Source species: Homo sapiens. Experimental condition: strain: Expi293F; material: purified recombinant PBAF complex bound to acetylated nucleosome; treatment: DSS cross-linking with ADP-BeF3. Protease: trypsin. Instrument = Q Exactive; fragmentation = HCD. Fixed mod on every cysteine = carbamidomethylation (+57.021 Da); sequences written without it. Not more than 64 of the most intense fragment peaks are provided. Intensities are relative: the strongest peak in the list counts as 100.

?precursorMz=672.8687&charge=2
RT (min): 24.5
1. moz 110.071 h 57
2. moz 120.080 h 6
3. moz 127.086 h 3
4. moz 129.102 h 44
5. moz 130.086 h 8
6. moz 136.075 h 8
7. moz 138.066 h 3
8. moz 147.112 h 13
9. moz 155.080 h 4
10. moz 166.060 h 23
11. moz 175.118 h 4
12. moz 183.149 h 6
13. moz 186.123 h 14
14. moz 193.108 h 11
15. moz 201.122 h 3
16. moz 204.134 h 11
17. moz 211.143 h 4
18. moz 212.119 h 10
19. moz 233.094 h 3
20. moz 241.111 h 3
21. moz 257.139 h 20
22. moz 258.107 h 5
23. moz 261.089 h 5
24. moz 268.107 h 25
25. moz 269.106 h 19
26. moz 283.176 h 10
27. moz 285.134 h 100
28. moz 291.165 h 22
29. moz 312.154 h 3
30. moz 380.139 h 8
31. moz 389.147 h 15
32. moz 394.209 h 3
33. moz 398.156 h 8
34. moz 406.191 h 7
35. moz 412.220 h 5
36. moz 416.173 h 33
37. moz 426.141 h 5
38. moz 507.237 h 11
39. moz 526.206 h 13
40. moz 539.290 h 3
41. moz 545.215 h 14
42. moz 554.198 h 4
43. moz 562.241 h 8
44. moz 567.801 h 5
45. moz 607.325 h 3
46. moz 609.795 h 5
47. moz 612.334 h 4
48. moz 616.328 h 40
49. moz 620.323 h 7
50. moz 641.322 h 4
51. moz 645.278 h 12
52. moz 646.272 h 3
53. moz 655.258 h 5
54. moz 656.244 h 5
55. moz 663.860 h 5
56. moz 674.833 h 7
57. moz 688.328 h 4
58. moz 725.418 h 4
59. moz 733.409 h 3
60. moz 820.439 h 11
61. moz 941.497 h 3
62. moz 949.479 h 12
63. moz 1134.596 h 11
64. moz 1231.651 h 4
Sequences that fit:
- IPGKESLITDSGK, 99%
Calculated mass: 1343.7296 Da | Intensity explained: 36% | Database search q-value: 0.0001 | Protein: Chromatin-remodeling ATPase INO80 (INO80, Q9ULG1) | Position in protein: 1090-1102 | Residues the ladder does not order: none
Matched peaks: {"y1-H2O": 129.102, "y1-NH3": 130.086, "y1": 147.112, "a2": 183.149, "y2-H2O": 186.123, "y2": 204.134, "b2": 211.143, "internal PGK": 283.176, "y3": 291.165, "y4": 406.191, "internal PGKE": 412.220, "y5": 507.237, "y10(2+)": 539.290, "y11(2+)": 567.801, "y12-H2O(2+)": 607.325, "b6": 612.334, "y12(2+)": 616.328, "y6": 620.323, "precursor-H2O(2+)": 663.860, "b7": 725.418, "y7": 733.409, "y8": 820.439, "y9": 949.479, "y11": 1134.596, "y12": 1231.651}